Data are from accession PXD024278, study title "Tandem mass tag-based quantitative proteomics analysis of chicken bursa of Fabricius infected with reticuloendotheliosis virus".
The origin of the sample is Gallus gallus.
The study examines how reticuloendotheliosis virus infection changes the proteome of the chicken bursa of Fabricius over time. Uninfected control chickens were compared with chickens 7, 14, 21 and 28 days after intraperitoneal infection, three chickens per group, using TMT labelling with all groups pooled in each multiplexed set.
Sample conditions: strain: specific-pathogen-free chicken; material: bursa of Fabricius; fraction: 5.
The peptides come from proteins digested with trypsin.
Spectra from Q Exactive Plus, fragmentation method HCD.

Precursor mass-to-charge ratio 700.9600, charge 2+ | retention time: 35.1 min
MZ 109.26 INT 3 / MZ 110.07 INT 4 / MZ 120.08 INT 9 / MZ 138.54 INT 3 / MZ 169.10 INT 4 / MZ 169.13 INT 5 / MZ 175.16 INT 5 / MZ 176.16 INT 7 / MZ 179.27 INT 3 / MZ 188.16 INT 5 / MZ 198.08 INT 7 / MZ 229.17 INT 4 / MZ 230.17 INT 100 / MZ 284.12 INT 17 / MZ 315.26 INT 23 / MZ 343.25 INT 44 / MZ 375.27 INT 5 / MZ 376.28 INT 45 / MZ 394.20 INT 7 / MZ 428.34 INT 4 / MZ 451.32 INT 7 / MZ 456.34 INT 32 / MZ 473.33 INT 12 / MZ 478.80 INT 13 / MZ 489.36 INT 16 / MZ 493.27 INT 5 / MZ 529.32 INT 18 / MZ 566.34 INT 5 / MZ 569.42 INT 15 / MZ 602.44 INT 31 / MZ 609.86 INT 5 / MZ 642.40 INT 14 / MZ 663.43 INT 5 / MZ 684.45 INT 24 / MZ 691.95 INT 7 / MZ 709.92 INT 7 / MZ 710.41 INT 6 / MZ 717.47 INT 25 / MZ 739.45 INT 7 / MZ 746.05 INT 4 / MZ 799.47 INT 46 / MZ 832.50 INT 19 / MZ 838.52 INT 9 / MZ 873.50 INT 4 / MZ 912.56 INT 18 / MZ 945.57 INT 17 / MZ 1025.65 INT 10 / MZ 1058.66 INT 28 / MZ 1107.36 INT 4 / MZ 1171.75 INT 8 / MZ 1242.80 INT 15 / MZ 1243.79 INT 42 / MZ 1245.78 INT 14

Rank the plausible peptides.
- [+229.1629]-ILLDDLLK[+229.1629] (firm, 99%)

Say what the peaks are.
376.28,y1
489.36,y2
602.44,y3
717.47,y4
832.50,y5
945.57,y6
1058.66,y7
343.25,b1
456.34,b2
569.42,b3
684.45,b4
799.47,b5
912.56,b6
1025.65,b7
315.26,a1
428.34,a2
691.95,precursor-18^2
230.17,whole tag

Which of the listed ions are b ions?
b1, b2, b3, b4, b5, b6 and b7.

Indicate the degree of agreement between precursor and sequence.
The deviation from the calculated m/z of 700.9601 is -0.1 ppm.

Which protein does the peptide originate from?
non-specific serine/threonine protein kinase (LRRK2, A0A8V0Y3D1), residues 1828 to 1835.